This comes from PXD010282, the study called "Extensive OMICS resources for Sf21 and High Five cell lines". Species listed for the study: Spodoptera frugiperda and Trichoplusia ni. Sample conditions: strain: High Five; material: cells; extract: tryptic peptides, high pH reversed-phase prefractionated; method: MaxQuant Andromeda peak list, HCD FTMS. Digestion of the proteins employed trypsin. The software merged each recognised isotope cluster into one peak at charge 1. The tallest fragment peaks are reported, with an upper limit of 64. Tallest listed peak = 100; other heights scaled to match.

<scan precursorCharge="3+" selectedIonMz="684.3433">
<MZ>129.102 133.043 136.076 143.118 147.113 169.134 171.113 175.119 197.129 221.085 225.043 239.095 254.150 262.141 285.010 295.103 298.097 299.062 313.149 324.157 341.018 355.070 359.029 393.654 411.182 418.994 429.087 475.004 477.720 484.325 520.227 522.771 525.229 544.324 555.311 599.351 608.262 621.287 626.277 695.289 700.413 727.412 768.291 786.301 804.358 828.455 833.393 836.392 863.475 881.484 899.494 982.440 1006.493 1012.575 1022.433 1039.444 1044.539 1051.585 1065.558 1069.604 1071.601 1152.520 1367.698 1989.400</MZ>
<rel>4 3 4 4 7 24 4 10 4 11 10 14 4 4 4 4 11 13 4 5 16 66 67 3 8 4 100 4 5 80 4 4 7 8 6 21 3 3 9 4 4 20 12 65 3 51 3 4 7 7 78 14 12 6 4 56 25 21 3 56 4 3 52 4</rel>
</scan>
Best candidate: C[+57.0215]HLNTC[+57.0215]PVGIATQDPVLR
Chance of being right: 0.99
Monoisotopic mass: 2050.0088 Da; Mass error: -0.4 ppm; Observed mass: 2050.008 Da
Explained peaks: 484.33 y_4, 899.49 y_8, 786.30 b_6, 1039.44 b_9, 1069.60 y_10, 828.46 y_7, 169.13 internal-PV-28, 599.35 y_5, 1051.59 y_10-18, 727.41 y_6, 768.29 b_6-18, 298.10 b_2, 175.12 y_1, 626.28 b_5, 411.18 b_3, 525.23 b_4, 881.48 y_8-18, 1012.58 y_9, 197.13 internal-PV, 520.23 b_9^2, 171.11 internal-GI, 254.15 internal-PVG, 143.12 internal-GI-28, 1022.43 b_9-17, 133.04 a_1, 608.26 b_5-18, 1152.52 b_10, 393.65 b_6^2